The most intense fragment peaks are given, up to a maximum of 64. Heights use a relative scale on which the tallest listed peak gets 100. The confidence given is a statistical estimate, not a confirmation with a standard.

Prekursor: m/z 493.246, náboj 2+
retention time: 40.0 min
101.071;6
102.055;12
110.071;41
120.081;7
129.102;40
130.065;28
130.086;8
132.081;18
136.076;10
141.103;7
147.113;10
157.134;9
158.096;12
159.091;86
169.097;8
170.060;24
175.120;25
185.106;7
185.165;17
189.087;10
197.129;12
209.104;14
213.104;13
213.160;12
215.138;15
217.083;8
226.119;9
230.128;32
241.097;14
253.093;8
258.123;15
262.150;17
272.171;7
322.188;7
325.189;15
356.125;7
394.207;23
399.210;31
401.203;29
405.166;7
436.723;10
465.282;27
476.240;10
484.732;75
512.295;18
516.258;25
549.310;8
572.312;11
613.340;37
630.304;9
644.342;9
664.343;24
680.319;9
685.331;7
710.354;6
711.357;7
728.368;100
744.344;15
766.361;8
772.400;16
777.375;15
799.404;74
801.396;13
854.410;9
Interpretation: WADTIHSR
ID confidence: 0.99
Chemical formula: C43H64N14O13; Intensity explained: 52%; Cleavages seen: 7 of 7; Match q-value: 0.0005; Order not fixed by the main ion series: none
Peak annotations:
y6: 728.368
immonium W: 159.091
precursor-NH3++: 484.732
y7: 799.404
immonium H: 110.071
y5: 613.340
a2: 230.128
y3: 399.210
internal ADTI: 401.203
y1: 175.120
y4: 512.295
y2: 262.150
internal TI: 215.138
b2: 258.123
internal TI-H2O: 197.129
internal DT-CO: 189.087
internal DT: 217.083
y6-H2O: 710.354

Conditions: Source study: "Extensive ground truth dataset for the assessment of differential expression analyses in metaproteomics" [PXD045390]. The proteins underwent trypsin digestion. Tandem mass spectra were obtained on Orbitrap Exploris 480 by means of HCD fragmentation.